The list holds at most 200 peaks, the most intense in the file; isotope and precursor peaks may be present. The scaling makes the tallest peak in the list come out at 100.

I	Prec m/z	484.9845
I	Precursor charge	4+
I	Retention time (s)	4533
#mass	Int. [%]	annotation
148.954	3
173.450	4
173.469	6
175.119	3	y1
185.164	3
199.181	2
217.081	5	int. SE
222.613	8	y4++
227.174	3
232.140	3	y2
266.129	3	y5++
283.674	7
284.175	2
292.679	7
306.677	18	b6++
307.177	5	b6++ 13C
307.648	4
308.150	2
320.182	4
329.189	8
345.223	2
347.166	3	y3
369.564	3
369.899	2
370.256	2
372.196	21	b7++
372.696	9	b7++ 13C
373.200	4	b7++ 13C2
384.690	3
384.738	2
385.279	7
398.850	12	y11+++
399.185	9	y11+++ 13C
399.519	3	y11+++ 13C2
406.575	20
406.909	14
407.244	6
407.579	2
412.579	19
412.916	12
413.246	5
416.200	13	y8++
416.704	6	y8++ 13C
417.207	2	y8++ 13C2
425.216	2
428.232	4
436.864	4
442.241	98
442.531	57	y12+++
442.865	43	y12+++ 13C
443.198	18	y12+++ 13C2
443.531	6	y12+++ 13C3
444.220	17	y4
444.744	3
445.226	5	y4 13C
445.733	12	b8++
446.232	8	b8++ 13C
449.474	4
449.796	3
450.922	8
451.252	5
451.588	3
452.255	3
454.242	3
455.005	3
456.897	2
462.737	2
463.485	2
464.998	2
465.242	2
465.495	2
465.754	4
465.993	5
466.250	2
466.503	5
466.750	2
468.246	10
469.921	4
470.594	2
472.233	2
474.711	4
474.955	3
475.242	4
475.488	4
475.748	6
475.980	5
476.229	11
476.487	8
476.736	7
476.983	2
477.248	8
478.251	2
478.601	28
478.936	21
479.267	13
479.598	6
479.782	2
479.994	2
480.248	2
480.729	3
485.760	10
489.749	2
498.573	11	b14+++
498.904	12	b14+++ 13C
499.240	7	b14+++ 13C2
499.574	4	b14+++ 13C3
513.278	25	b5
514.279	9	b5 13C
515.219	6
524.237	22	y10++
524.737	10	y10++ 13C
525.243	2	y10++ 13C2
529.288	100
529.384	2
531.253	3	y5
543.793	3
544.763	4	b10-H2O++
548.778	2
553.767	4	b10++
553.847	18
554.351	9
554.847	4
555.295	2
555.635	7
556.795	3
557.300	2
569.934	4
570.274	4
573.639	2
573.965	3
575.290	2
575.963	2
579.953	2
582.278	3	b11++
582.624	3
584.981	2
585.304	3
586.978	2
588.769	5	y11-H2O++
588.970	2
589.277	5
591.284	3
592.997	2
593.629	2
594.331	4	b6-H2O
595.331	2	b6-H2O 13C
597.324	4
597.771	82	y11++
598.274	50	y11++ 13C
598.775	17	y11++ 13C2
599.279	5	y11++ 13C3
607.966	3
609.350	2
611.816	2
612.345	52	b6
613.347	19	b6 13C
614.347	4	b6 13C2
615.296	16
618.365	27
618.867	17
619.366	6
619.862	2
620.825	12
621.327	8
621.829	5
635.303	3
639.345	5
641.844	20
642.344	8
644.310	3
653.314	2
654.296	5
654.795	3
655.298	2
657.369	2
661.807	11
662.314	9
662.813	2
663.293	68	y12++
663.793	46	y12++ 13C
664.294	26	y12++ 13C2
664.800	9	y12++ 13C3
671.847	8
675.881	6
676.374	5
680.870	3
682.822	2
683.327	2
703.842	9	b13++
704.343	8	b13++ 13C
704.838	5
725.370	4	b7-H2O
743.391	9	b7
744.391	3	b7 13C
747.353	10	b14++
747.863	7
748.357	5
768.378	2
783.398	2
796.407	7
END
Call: RAIDGVMFSEGDKSPDGR (near certain, 98%)
Precursor error: -1.0 ppm
Matched intensity: 47%
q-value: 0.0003
Source protein: Neural cell adhesion molecule 2 (Ncam2, O35136)
Precursor neutral mass: 1935.909 Da
Order not fixed by the main ion series: R1-G5, S9-E10, D12-K13

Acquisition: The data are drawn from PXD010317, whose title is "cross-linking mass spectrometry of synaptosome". Source species: Mus musculus. Recorded for this sample: run type: fraction series; strain: C57BL/6; material: hippocampus; extract: synaptosome fraction; treatment: DSSO cross-linking; fraction: SCX fraction 19. Cleavage enzyme: trypsin. How were the spectra acquired? On LTQ Orbitrap Elite, using CID.